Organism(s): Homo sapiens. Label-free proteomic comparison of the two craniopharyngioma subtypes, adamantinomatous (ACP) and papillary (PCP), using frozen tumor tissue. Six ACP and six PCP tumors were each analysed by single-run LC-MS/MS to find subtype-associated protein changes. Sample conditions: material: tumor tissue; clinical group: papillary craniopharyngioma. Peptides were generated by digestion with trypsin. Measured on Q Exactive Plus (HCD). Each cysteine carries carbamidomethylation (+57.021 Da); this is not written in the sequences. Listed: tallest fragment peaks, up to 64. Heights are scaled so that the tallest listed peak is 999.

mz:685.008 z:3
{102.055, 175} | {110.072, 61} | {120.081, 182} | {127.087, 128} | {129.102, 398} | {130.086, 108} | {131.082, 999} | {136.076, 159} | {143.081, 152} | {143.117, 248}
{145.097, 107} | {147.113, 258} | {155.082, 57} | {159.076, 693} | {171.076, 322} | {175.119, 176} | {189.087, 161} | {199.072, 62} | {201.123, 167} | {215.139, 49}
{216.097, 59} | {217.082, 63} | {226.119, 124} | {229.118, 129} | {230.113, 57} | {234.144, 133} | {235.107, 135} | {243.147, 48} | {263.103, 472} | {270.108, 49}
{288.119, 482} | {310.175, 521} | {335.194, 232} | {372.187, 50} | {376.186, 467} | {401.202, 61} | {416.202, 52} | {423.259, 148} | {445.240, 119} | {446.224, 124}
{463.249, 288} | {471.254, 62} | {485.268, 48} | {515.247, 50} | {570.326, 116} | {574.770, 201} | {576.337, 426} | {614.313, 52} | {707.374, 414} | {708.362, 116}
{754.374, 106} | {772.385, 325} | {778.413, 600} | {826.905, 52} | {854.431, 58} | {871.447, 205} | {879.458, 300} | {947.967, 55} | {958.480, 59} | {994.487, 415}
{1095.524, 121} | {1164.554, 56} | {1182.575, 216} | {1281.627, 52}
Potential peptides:
1. SAELNKEVSTN[+0.9840]TAMIQTSK (confidence 0.99)
Explained intensity: 70%; Bond coverage: 16 of 18; Protein match: Keratin, type I cytoskeletal 13 (KRT13, P13646); Residues: 300-318; Taxon: Homo sapiens; Precursor neutral mass: 2052.002 Da; Residues the ladder does not order: S1-A2, K6-E7
Fragment annotation: y1 (147.113), y2 (234.144), y3 (335.194), y4 (463.249), y5 (576.337), y6 (707.374), y7 (778.413), y8 (879.458), y9 (994.487), y10 (1095.524), y11 (1182.575), y12 (1281.627), y15 2+ (826.905), y17 2+ (947.967), b2 (159.076), b3 (288.119), b4 (401.202), b5 (515.247), b7 (772.385), b8 (871.447), b9 (958.480), y1-H2O (129.102), y1-NH3 (130.086), y4-H2O (445.240), y4-NH3 (446.224), y11-H2O (1164.554), b3-H2O (270.108), b7-H2O (754.374), b8-NH3 (854.431), a2 (131.082), internal ST-H2O (171.076), internal ST (189.087), internal TN[+0.9840]-H2O (199.072), internal EV-CO (201.123), internal TN[+0.9840] (217.082), internal EV (229.118), internal QT (230.113), internal NK (243.147), internal NKE (372.187), internal NKEV (471.254), internal ELNK (485.268), imm. E (102.055)